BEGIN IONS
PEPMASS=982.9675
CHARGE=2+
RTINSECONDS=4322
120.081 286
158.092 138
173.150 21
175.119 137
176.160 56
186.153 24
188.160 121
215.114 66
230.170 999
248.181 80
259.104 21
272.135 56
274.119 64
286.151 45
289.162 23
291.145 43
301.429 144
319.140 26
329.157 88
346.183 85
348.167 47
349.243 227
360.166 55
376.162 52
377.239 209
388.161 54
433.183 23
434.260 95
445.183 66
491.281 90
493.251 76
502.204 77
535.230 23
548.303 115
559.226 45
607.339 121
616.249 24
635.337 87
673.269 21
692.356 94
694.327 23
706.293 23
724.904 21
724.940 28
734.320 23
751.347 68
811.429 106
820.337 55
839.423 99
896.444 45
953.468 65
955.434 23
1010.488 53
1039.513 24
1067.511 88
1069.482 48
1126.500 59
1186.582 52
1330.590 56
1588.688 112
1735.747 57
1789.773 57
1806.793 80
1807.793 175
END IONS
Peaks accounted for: 175.12 (y1 +R) | 289.16 (y3 +GG) | 346.18 (y4 +G) | 493.25 (y5 +F) | 694.33 (y8 +GGS) | 751.35 (y9 +G) | 955.43 (y11 +GF) | 1069.48 (y13 +GG) | 1126.50 (y14 +G) | 1330.59 (y16 +GF) | 1588.69 (y20) | 377.24 (b1 +[TMT6plex]-F) | 434.26 (b2 +G) | 491.28 (b3 +G) | 548.30 (b4 +G) | 635.34 (b5 +S) | 692.36 (b6 +G) | 839.42 (b7 +F) | 896.44 (b8 +G) | 953.47 (b9 +G) | 1010.49 (b10 +G) | 1067.51 (b11 +G) | 158.09 (y1-NH3) | 215.11 (y2-NH3) | 272.14 (y3-NH3) | 329.16 (y4-NH3) | 734.32 (y9-NH3) | 349.24 (a1) | 607.34 (a5) | 811.43 (a7) | 1039.51 (a11) | 259.10 (internal GGGS) | 319.14 (internal GFGG) | 120.08 (imm F) | 230.17 (intact tag)
Sequences that fit:
* [TMT6plex]-FGGGSGFGGGGFGGGSFGGGR	near certain, 99%
Modified residues: a TMT 6/10/11-plex tag on the N-terminus
Calculated mass: 1963.9128 Da
Mass error: +3.9 ppm
Explained intensity: 71%
From protein: Keratin, type II cytoskeletal 2 epidermal (Krt2, Q3TTY5)
Residues: 132-152

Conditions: The origin of the sample is Mus musculus. Conditions of this sample: run type: fraction series; material: hippocampus; time: 12 months of age; extract: RIPA-insoluble fraction (8 M urea, 2% SDS); tmt mix: wild type and N40K transgenic; fraction: 25. The protein sample was treated with trypsin for digestion. The mass spectrometer used was Q Exactive HF, with HCD as the fragmentation method.